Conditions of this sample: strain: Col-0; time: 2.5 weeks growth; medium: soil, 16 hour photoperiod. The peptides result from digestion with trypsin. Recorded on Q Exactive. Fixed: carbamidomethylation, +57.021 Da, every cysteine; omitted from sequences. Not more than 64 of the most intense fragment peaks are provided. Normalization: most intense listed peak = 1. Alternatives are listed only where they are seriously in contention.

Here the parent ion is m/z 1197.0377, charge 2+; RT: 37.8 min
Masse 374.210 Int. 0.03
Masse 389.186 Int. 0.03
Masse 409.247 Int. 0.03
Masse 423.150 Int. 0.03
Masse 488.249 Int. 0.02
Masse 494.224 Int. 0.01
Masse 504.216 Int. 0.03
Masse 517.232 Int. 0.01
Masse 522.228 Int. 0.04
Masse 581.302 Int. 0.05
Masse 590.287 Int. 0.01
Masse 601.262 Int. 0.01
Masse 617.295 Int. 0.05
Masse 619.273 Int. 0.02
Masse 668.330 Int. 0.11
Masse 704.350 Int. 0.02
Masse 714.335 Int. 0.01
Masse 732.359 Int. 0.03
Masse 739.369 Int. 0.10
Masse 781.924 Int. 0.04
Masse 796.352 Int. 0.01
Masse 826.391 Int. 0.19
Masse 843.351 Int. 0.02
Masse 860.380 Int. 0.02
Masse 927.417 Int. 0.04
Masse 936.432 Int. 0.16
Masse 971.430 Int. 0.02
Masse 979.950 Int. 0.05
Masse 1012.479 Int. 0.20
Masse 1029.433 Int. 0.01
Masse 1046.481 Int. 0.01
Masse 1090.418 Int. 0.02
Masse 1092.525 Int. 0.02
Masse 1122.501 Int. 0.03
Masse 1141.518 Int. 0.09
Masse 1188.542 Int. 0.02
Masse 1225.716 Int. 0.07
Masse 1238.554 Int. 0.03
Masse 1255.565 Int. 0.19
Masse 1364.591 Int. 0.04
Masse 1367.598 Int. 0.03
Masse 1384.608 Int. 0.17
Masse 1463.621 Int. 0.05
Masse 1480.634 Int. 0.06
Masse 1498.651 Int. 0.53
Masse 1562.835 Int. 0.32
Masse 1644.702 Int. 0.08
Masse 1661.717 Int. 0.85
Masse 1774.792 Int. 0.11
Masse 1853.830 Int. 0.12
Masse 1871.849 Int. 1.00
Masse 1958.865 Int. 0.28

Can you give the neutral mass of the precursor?
2392.061 Da [(m/z − 1.00728) × 2].

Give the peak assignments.
1871.849 is y16, 1661.717 is y14, 1498.651 is y13, 1958.865 is y17, 1012.479 is y9, 826.391 is y8, 1255.565 is y11, 1384.608 is y12, 936.432 is y16^2, 1853.830 is y16-18, 668.330 is y6, 1774.792 is y15, 739.369 is y7, 1141.518 is y10, 1644.702 is y14-17, 1480.634 is y13-18, 581.302 is y5, 979.950 is y17^2, 617.295 is int PIYNE, 927.417 is y16-18^2, 522.228 is b5, 1364.591 is b12-17, 1238.554 is y11-17, 409.247 is y3, 423.150 is int DGYS, 504.216 is b5-18, 732.359 is b7, 374.210 is int PIY, 1367.598 is y12-17, 488.249 is int PIYN, 971.430 is y17-17^2, 1188.542 is p-17^2, 619.273 is b6, 601.262 is b6-18, 494.224 is a5

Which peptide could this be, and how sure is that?
VDGYSPIYNENEWSASGDVYK
Confidence in the match: firm, 99%

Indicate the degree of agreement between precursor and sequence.
m/z (calc) = 1197.0320; error = +4.7 ppm.